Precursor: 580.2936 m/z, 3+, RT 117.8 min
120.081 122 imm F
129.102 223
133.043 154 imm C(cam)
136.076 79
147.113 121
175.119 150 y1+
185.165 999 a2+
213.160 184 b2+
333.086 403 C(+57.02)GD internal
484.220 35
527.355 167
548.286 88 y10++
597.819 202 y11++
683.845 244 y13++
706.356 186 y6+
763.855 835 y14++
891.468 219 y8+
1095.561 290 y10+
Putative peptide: LVC(+57.02)GDVGFGKTEVAMR 90%
Theoretical neutral mass: 1737.8542 Da
Precursor error: +2.7 ppm
Share of listed intensity explained: 87%
Backbone bonds with an ion: 7 of 15
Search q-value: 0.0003
Precursor neutral mass: 1737.859 Da
Stretches of unproven order: L1-V2, G4-D5, G7-F8, G9-K10, T11-M15

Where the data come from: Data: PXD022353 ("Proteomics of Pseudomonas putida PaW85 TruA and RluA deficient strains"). The sample originates from Pseudomonas putida KT2440. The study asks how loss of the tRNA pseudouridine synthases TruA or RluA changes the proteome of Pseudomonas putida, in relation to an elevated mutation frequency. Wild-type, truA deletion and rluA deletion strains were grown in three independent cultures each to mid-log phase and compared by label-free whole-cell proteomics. Sample details: strain: PaW85 (KT2440 isogenic); material: whole cells; genotype: truA deletion; medium: M9 glucose + casamino acids; time: mid-log phase. The sample was digested using trypsin. Mass spectrometer: LTQ Orbitrap XL.